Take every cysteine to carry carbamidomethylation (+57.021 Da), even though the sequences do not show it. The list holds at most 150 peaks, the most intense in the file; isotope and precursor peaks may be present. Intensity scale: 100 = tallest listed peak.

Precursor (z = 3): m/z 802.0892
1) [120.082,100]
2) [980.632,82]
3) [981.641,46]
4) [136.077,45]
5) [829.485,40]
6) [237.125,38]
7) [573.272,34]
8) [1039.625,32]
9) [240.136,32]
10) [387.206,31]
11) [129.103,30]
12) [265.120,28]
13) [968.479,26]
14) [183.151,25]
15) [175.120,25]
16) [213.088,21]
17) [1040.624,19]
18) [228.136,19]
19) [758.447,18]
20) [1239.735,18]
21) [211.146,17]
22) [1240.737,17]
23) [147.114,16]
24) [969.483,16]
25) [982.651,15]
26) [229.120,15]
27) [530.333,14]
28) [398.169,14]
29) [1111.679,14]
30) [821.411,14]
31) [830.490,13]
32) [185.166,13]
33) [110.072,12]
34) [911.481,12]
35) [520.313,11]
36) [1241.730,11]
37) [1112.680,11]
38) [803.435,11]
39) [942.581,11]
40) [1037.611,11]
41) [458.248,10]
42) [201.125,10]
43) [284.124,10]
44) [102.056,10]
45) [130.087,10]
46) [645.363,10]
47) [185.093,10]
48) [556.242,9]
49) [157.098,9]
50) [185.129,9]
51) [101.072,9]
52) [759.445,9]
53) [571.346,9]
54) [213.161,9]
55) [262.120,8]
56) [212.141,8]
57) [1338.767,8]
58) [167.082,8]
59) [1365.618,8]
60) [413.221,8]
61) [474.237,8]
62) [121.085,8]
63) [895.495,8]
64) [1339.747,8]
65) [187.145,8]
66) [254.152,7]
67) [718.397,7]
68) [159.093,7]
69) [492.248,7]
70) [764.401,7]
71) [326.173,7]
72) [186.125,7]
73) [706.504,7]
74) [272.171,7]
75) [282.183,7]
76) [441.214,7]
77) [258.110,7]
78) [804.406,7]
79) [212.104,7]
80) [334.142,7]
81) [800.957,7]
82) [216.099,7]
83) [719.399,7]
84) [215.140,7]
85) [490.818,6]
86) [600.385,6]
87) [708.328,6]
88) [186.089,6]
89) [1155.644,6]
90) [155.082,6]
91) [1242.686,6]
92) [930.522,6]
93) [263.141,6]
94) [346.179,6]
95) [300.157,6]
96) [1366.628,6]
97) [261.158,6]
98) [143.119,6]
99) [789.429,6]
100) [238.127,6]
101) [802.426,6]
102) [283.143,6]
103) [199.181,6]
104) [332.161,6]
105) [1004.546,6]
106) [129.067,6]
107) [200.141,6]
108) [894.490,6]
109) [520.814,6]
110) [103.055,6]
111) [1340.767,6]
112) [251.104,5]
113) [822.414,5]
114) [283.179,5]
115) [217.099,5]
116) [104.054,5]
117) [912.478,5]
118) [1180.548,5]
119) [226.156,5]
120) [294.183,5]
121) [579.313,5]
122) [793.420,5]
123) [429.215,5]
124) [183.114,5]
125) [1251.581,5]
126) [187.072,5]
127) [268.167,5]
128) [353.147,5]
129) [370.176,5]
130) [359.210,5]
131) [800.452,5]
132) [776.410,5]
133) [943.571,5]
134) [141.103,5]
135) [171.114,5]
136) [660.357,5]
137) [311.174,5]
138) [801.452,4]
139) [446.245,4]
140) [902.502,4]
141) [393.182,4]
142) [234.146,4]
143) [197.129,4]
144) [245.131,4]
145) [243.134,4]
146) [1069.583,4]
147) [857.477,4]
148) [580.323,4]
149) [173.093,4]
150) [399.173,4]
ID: KASYEELFPDANPLALDLLER [near certain, 99%]
Monoisotopic mass: 2403.2322 Da | Backbone bonds with an ion: 14 of 20 | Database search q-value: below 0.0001 | Protein match: Mitogen-activated protein kinase MKC1 (MKC1, Q5AAG6) | Protein positions: 298-318 | Species: Candida albicans
What each peak is: 102.056 [imm(E)], 120.082 [imm(F)], 121.085 [imm(F) M+1], 136.077 [imm(Y)], 175.120 [y(1)], 183.114 [b(2)-NH3], 200.141 [b(2)], 282.183 [internal-PLA], 283.143 [internal-ANP], 284.124 [internal-PDA], 300.157 [internal-ALD], 398.169 [internal-PDAN], 399.173 [internal-PDAN M+1], 520.313 [y(9)++], 520.814 [y(9)++ M+1], 530.333 [y(4)], 645.363 [y(5)], 708.328 [b(6)], 758.447 [y(6)], 759.445 [y(6) M+1], 793.420 [a(7)], 821.411 [b(7)], 822.414 [b(7) M+1], 829.485 [y(7)], 830.490 [y(7) M+1], 942.581 [y(8)], 968.479 [b(8)], 969.483 [b(8) M+1], 1039.625 [y(9)], 1040.624 [y(9) M+1], 1180.548 [b(10)], 1251.581 [b(11)], 1339.747 [y(12)]

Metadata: Sample: Candida albicans. Experimental condition: material: isolated mitochondria; extract: FASP trypsin digest. Peptides were generated by digestion with trypsin. Instrument used: LTQ Orbitrap Elite. Fragmentation used: HCD.